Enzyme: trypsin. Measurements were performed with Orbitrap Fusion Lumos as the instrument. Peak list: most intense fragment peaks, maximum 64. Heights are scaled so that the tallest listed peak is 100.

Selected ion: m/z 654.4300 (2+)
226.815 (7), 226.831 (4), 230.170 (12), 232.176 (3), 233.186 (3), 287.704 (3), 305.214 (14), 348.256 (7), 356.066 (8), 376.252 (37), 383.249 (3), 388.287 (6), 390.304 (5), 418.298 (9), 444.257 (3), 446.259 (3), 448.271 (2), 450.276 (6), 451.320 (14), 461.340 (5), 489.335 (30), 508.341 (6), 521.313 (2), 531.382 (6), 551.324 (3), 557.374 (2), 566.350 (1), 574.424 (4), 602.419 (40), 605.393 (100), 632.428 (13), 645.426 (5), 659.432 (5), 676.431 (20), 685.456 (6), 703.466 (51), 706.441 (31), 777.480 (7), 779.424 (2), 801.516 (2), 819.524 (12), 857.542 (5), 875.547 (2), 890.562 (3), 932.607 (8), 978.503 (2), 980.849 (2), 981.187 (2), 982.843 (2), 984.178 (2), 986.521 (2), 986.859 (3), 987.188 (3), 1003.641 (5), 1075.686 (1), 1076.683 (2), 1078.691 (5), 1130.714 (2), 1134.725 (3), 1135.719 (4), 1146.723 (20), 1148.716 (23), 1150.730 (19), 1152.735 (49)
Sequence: [TMTpro]-ALLTPGK[TMTpro]
Match probability: 0.50
Runners-up: [TMTpro]-AILTPGK[TMTpro] - 0.50
Fragment annotation, taking the likeliest candidate:
605.393: y3
703.466: b4
602.419: b3
376.252: b1
706.441: y4
489.335: b2
305.214: intact tag
451.320: y1
819.524: y5
932.607: y6
348.256: a1
685.456: b4-H2O
508.341: y2
461.340: a2
645.426: p-H2O++
857.542: b6
574.424: a3
801.516: y5-H2O